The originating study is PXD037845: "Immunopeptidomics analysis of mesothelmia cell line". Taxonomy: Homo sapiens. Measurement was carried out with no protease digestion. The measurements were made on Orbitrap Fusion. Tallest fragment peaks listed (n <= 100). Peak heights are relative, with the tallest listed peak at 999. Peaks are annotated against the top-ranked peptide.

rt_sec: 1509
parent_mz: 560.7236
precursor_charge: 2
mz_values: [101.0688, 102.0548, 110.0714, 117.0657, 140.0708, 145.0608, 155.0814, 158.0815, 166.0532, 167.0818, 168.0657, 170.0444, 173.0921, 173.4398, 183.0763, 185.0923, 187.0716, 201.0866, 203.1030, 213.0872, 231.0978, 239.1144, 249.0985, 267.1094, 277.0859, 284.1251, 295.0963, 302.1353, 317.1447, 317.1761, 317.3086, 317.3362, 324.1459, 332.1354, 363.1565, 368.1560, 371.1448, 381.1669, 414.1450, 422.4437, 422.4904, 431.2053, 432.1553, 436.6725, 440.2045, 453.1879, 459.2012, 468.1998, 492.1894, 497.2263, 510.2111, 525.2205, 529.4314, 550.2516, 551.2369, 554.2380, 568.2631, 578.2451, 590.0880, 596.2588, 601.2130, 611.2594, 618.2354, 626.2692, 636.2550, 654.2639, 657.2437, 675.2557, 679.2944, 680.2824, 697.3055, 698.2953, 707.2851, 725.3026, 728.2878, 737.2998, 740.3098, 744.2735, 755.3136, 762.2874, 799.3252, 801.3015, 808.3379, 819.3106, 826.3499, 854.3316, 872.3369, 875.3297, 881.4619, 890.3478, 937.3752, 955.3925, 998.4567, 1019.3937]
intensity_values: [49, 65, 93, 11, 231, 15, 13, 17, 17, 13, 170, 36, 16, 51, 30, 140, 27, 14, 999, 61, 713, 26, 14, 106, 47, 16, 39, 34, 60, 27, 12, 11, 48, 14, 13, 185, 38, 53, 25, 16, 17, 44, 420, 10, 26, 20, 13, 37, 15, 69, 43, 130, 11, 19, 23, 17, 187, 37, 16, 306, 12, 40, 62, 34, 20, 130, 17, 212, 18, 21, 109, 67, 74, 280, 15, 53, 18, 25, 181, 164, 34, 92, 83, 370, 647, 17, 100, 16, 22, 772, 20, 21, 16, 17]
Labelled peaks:
166.05  y1 +M[Oxidation]
295.10  y2 +E
432.16  y3 +H
618.24  y4 +W
675.26  y5 +G
762.29  y6 +S
819.31  y7 +G
890.35  y8 +A
1019.39  y9 +E
231.10  b2 +TE
302.14  b3 +A
826.35  b8
955.39  b9 +E
277.09  y2-H2O
368.16  y3-CH4SO
414.15  y3-H2O
554.24  y4-CH4SO
611.26  y5-CH4SO
657.24  y5-H2O
698.30  y6-CH4SO
744.27  y6-H2O
755.31  y7-CH4SO
801.30  y7-H2O
872.34  y8-H2O
436.67  y8-H2O 2+
213.09  b2-H2O
284.13  b3-H2O
808.34  b8-H2O
937.38  b9-H2O
203.10  a2
117.07  internal-GS-CO
145.06  internal-GS
173.09  internal-EA-CO
183.08  internal-EA-H2O
201.09  internal-EA
239.11  internal-HE-CO
249.10  internal-HE-H2O
267.11  internal-HE
324.15  internal-WH
381.17  internal-GWH
453.19  internal-WHE
468.20  internal-SGWH
510.21  internal-GWHE
102.05  imm. E
110.07  imm. H
Interpretation: TEAGSGWHEM[Oxidation] (secure, 99%)
Theoretical neutral mass: 1119.4291 Da
Error: +3.1 ppm
Bonds covered: 9 of 9
Source protein: Prostacyclin synthase (PTGIS, Q16647)
Protein positions: 153-162
Precursor neutral mass: 1119.433 Da
Stretches of unproven order: none